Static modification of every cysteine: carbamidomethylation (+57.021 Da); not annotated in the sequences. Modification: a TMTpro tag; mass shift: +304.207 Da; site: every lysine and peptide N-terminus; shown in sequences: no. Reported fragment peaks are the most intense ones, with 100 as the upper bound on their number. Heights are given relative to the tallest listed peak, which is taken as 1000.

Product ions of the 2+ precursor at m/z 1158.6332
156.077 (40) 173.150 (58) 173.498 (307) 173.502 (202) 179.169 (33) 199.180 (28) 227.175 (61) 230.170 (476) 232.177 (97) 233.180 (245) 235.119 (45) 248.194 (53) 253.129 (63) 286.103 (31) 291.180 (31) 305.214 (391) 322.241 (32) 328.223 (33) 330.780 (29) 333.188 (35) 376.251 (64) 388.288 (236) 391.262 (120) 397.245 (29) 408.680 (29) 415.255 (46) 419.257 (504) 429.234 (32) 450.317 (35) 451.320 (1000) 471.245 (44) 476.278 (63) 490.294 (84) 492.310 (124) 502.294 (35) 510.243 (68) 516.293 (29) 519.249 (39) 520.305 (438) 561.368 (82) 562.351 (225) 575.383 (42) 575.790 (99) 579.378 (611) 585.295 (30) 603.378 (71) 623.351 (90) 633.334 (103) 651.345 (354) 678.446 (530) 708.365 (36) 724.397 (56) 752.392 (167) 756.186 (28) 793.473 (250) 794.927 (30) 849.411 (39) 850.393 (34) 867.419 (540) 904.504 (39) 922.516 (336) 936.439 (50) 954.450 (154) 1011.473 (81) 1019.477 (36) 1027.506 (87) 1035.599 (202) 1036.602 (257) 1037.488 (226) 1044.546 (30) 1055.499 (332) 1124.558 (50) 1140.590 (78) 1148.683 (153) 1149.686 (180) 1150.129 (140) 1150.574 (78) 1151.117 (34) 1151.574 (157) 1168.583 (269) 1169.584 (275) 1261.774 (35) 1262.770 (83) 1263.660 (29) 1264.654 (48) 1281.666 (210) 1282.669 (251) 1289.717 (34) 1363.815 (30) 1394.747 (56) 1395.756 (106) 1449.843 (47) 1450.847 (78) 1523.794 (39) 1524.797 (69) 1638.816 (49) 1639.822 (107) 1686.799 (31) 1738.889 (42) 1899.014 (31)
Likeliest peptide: NTMTDSTILLEDVQK
Probability correct: 0.99
Modified residues: only the fixed ones; Formula: C87[13C]14H172N20[15N]4O34S; Precursor error: -0.9 ppm; Source protein: Unconventional myosin-Va (Myo5a, Q9QYF3); Order taken from the database: none
Fragment assignments: y1 451.32, y2 579.38, y3 678.45, y4 793.47, y5 922.52, y6 1035.60, y7 1148.68, y8 1261.77, y10 1449.84, b1 419.26, b2 520.31, b3 651.35, b4 752.39, b5 867.42, b6 954.45, b7 1055.50, b8 1168.58, b9 1281.67, b10 1394.75, b11 1523.79, b12 1638.82, y2-H2O 561.37, y2-NH3 562.35, y5-H2O 904.50, b2-H2O 502.29, b3-H2O 633.33, b5-H2O 849.41, b5-NH3 850.39, b6-H2O 936.44, b7-H2O 1037.49, b8-H2O 1150.57, b9-H2O 1263.66, a1 391.26, a2 492.31, a3 623.35, a4 724.40, a7 1027.51, a8 1140.59, precursor-NH3^2 1150.13, IL-CO internal 199.18, IL internal 227.18, TIL internal 328.22, STIL internal 415.26, LLED internal 471.25, tag ion 305.21, y6 13C 1036.60, y7 13C 1149.69, b8 13C 1169.58, b9 13C 1282.67, y10 13C 1450.85, b11 13C 1524.80

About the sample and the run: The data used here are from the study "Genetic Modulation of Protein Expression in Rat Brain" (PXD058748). The origin of the sample is Rattus norvegicus. Sample details: material: whole brain. Protease: trypsin. Setup: Orbitrap Fusion, HCD.